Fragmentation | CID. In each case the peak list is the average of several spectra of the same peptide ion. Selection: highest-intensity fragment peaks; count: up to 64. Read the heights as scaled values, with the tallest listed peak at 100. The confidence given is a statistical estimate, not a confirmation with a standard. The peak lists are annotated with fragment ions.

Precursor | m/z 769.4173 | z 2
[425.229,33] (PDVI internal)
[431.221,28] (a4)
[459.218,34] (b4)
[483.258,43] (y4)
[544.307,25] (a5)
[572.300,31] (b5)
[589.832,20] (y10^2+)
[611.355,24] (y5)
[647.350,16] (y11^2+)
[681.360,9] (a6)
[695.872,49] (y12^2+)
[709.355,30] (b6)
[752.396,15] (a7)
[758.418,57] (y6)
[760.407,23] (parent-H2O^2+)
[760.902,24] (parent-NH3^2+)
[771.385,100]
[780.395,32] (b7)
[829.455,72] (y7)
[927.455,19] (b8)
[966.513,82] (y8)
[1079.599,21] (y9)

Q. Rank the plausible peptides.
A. FPDVIHAFKPNPR (prob. 99%)

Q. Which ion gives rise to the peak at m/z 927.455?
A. The peak at m/z 927.455 is the ion b8, which here means the first 8 residues (FPDVIHAF), charge 1+.

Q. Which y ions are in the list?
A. y4, y5, y6, y7, y8, y9, y10, y11 and y12.

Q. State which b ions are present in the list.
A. b4, b5, b6, b7 and b8.

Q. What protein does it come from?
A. Catalase isozyme 3 (CAT3, P18123), residues 153 to 165.